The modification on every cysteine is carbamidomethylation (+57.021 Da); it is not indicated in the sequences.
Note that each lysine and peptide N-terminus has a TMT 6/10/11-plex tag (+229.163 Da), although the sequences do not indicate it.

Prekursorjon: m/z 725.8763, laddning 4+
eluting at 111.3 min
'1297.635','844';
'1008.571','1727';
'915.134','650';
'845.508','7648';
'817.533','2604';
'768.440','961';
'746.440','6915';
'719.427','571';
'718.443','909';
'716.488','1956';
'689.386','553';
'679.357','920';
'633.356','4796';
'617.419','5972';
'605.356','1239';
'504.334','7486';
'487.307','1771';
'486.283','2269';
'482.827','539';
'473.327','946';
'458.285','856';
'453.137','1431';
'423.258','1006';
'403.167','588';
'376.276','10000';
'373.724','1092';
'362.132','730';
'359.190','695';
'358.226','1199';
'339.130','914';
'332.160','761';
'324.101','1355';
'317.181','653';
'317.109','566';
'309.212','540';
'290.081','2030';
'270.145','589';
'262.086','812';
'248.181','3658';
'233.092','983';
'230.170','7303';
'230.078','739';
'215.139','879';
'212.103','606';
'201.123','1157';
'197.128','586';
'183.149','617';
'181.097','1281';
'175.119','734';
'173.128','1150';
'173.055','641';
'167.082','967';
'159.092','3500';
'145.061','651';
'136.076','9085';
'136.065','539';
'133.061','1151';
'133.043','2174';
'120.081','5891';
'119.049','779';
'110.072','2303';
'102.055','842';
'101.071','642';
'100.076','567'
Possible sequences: {"QQFLVYCEIDGSGNGWTVLQK": 0.90}
Mods: only the fixed ones; Molecular formula: C125[13C]8H204N30[15N]2O38S; Intensity explained: 76%; Cleavages seen: 12 of 20; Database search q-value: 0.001; From protein: Fibrinogen gamma chain (FGG, A0A8P0TNR1); Species: Canis lupus; Residues the ladder does not order: C7-E8, I9-W16
Labelled peaks:
imm Q	101.071
imm E	102.055
imm F	120.081
imm C(cam)	133.043
imm Y	136.076
internal-GS	145.061
imm W	159.092
internal-DG	173.055
internal-TV-CO	173.128
internal-TV	201.123
tag ion	230.170
internal-CE-CO	262.086
internal-CE	290.081
y3^2+	309.212
internal-DGSG	317.109
internal-YC	324.101
b1	358.226
y1	376.276
internal-CEI	403.167
b2	486.283
y2-NH3	487.307
y2	504.334
a3	605.356
y3	617.419
b3	633.356
y4	716.488
a4	718.443
b4	746.440
y5	817.533
b5	845.508
b6	1008.571
b8	1297.635

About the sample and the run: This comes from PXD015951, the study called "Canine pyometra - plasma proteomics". The sample was prepared from Canis lupus familiaris. Experimental condition: material: blood plasma. Protease: trypsin. Data acquired on Q Exactive Plus.